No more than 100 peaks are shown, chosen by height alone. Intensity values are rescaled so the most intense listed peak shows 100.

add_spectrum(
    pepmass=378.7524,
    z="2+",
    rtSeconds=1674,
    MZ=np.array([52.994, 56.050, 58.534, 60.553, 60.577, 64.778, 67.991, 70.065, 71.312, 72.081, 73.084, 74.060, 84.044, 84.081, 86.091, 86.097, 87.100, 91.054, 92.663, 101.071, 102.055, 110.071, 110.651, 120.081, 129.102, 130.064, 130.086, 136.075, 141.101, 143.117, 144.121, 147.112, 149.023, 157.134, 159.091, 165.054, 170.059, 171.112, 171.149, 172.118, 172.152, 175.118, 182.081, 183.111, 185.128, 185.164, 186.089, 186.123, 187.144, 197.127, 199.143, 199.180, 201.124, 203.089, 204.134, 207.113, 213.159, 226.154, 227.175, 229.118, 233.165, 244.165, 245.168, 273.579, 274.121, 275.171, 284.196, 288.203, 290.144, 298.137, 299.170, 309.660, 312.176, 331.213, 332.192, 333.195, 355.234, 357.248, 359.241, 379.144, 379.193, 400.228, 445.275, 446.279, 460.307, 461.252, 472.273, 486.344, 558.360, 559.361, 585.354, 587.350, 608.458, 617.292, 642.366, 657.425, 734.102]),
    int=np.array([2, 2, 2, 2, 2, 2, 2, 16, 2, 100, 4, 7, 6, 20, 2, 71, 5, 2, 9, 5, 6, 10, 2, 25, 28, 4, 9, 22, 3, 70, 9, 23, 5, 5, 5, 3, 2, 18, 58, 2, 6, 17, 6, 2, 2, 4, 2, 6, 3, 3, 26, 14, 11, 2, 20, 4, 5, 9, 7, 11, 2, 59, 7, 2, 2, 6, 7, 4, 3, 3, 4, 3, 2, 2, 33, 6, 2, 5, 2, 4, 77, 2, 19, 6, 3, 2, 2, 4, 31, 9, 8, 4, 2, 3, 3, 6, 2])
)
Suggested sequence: VVIIGAGK (0.99)
PTMs: none | Calculated mass: 755.4905 Da | Error: -0.4 ppm | Intensity explained: 59% | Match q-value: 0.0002 | Protein match: Neutral alpha-glucosidase AB (GANAB, Q14697) | Protein positions: 892-899 | Protein's organism: Homo sapiens
Ion assignments: 72.081 -> immonium V, 86.097 -> immonium L/I, 143.117 -> int(IG-CO), 171.149 -> a2, 332.192 -> y4, 558.360 -> y6, 129.102 -> y1-H2O, 199.143 -> b2, 147.112 -> y1, 204.134 -> y2, 84.081 -> immonium K-NH3, 445.275 -> y5, 171.112 -> int(IG), 199.180 -> int(II-CO), 130.086 -> y1-NH3, 144.121 -> int(IG-CO) iso1, 559.361 -> y6 iso1, 227.175 -> int(II), 284.196 -> int(IIG), 446.279 -> y5 iso1, 275.171 -> y3, 333.195 -> y4 iso1, 172.152 -> a2 iso1, 186.123 -> y2-H2O, 657.425 -> y7, 87.100 -> immonium L/I iso1, 213.159 -> int(VI), 73.084 -> immonium V iso1, 185.164 -> int(VI-CO), 299.170 -> int(IGAG), 355.234 -> int(IIGA)

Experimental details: The sample comes from Homo sapiens. The sample: material: saliva. Protein digestion was performed with trypsin. Precursors were fragmented using HCD; instrument: Q Exactive.